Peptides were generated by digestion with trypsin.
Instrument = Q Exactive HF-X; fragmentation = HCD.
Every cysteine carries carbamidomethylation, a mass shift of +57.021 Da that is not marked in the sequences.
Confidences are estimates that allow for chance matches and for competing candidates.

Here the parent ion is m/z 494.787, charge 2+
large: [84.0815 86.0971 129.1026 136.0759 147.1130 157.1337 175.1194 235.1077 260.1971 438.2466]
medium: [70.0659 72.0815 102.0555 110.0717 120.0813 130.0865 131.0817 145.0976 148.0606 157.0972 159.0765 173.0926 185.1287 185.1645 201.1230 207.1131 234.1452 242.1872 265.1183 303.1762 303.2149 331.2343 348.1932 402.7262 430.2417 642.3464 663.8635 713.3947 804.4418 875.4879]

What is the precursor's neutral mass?
Computed: 987.559 Da. Method: (m/z − 1.00728) × 2.

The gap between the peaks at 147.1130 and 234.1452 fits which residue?
With a residue mass of 87.0320, serine (S) matches the gap of 87.0322.

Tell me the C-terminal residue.
Lysine, written K.

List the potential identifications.
1. IADKDVLSK - 99%

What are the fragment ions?
imm. V 72.08 | imm. K-17 84.08 | imm. L/I 86.10 | y1-18 129.10 | y1-17 130.09 | y1 147.11 | a2 157.13 | b2 185.13 | int(LS) 201.12 | y2 234.15 | y7^2 402.73 | y8^2 438.25 | b6 642.35 | y7 804.44 | y8 875.49

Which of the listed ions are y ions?
y1, y2, y7 and y8.

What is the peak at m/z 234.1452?
m/z 234.1452 represents y2, namely the last 2 residues (SK), charge 1+.

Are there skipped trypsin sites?
Total missed: 1 (after K4).

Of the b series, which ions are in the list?
b2 and b6.